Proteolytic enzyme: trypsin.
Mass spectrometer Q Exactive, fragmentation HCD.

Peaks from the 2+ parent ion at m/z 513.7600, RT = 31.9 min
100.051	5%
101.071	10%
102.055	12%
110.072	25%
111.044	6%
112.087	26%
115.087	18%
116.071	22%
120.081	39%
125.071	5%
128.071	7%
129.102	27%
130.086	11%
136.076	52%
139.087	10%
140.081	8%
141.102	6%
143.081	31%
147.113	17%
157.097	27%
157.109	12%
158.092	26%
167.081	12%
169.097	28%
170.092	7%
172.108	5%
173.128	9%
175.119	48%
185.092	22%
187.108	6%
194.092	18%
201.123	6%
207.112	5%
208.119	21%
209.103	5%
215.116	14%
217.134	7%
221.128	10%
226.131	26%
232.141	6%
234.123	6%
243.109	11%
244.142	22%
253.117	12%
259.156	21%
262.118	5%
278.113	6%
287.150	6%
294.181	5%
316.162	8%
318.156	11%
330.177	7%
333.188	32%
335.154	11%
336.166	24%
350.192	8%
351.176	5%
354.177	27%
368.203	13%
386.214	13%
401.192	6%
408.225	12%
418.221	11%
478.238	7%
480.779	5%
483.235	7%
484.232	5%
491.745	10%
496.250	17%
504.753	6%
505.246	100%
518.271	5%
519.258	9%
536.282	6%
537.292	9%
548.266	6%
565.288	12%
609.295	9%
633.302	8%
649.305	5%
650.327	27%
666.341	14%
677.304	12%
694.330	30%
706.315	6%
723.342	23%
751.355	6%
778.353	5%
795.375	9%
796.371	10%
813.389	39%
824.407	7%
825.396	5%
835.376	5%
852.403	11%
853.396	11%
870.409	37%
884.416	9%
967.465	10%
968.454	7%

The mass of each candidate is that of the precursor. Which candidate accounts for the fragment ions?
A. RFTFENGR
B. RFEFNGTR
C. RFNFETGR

The answer is RFNFETGR, option C. Matched fragment ions of the b and y series: 6 for A, 7 for B and 11 for C.

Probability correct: 0.99
Peak annotations:
ion	m/z
y1	175.119
y2	232.141
y3	333.188
y5	609.295
y6	723.342
y7	870.409
b3	418.221
b4	565.288
b5	694.330
b6	795.375
b7	852.403
y1-H2O	157.109
y1-NH3	158.092
y2-NH3	215.116
y3-NH3	316.162
y6-NH3	706.315
b2-NH3	287.150
b3-NH3	401.192
b4-NH3	548.266
b5-NH3	677.304
b6-NH3	778.353
b7-NH3	835.376
a4	537.292
a7	824.407
prec-H2O++	504.753
prec-NH3++	505.246
E immonium	102.055
R-NH3 immonium	112.087
F immonium	120.081